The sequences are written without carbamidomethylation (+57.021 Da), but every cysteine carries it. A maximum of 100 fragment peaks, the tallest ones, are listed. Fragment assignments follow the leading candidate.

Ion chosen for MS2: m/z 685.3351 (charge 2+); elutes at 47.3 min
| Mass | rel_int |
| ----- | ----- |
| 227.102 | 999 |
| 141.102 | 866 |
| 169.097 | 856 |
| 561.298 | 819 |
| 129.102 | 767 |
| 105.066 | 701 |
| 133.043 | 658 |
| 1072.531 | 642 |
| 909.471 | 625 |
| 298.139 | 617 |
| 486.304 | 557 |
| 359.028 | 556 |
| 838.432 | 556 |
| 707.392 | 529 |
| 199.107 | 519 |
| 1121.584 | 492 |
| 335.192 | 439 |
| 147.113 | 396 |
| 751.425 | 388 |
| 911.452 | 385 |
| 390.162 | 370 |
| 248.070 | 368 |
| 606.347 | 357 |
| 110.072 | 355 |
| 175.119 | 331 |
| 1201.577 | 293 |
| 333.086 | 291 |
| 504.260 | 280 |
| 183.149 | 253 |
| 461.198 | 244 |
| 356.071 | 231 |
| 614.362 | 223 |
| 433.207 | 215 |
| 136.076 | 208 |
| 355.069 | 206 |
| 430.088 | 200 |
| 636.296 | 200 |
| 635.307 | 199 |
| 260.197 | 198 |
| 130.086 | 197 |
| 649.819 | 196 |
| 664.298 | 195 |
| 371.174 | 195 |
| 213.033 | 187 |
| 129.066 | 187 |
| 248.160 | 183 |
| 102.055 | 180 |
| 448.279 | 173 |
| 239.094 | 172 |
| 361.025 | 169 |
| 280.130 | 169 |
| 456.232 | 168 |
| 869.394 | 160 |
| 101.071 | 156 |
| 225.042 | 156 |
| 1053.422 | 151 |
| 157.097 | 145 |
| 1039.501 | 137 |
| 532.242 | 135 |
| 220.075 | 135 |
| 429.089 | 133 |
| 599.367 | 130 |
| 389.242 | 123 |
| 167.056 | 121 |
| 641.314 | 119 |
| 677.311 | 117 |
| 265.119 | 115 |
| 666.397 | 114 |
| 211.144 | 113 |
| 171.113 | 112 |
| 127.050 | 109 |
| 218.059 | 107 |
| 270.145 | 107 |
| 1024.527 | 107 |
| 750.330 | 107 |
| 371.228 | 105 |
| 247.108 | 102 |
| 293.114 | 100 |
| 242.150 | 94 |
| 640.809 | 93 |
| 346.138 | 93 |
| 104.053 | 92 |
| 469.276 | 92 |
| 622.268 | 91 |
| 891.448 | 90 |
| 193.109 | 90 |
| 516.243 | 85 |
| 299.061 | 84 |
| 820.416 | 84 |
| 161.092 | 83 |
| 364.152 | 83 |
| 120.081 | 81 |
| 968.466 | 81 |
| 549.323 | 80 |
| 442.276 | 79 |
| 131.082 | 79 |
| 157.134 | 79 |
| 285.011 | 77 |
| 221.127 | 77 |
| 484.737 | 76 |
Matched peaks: E immonium at 102.055, M immonium at 104.053, y1-H2O+ at 129.102, y1-NH3+ at 130.086, Y immonium at 136.076, a2+ at 141.102, y1+ at 147.113, b2+ at 169.097, y2+ at 248.160, a3+ at 270.145, b3-H2O+ at 280.130, b3+ at 298.139, y3+ at 335.192, internal EYA-H2O at 346.138, internal EYA at 364.152, internal PEY at 390.162, a4+ at 433.207, y4+ at 448.279, b4+ at 461.198, b5+ at 532.242, y5+ at 549.323, y6+ at 606.347, y12-H2O++ at 640.809, y12-H2O++ isotope at 641.314, y12++ at 649.819, y7+ at 707.392, y8-H2O+ at 820.416, y8+ at 838.432, y9+ at 909.471, y10+ at 1072.531, y11+ at 1201.577
Candidate sequences:
1) APEYAMTGTLSTK	99%
Mods: none; Molecular formula: C59H96N14O21S; Theoretical neutral mass: 1368.6595 Da; Error: -2.8 ppm; Cleavages seen: 12 of 12; From protein: Receptor-like cytoplasmic kinase 1 (CARK1, Q9LUT0); Protein's organism: Arabidopsis thaliana; Peptide ends: one end was not made by the enzyme

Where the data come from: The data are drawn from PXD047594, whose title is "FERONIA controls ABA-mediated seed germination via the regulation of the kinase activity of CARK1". The analysed material came from Arabidopsis thaliana. Sample details: material: immunoprecipitated protein; extract: immunoprecipitation, tryptic digest. Proteins were subjected to digestion with trypsin. Acquisition details: instrument Q Exactive HF, fragmentation HCD.